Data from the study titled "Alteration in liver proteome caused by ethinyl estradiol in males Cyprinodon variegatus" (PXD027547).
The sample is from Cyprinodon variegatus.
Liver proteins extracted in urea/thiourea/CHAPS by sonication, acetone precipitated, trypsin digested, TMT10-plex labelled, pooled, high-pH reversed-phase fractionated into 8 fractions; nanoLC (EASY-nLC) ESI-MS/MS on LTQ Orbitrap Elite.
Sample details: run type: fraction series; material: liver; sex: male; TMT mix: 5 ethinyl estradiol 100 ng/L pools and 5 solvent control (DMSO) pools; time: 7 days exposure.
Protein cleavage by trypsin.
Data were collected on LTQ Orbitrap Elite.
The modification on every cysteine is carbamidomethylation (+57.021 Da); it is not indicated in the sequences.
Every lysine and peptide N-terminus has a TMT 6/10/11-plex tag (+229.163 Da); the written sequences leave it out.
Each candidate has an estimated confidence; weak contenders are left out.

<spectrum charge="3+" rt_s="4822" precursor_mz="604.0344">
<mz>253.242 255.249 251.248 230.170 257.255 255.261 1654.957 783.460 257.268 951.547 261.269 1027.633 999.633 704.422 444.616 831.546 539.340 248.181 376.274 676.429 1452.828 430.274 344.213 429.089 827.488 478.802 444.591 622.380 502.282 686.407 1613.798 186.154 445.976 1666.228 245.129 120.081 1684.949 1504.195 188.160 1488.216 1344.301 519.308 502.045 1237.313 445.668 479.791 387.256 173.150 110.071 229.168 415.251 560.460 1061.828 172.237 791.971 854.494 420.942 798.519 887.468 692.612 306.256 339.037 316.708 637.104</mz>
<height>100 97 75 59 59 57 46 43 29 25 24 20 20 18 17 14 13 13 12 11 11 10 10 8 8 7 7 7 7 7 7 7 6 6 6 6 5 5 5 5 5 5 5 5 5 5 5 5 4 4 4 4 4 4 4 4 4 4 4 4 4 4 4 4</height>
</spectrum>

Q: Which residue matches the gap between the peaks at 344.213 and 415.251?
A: The gap amounts to 71.038; the matching residue is alanine (A) at residue mass 71.037.

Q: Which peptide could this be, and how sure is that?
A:
1. NASKPAPFYK | 99%

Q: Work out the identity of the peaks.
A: y(1) at 376.274, y(2) at 539.340, y(3) at 686.407, y(4) at 783.460, y(5) at 854.494, y(6) at 951.547, b(1) at 344.213, b(2) at 415.251, b(3) at 502.282, b(4)^2 at 430.274, b(5)^2 at 478.802, b(6) at 1027.633, a(2) at 387.256, a(6) at 999.633, imm F at 120.081, whole tag at 230.170

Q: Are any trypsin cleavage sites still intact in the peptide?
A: Missed sites: 0.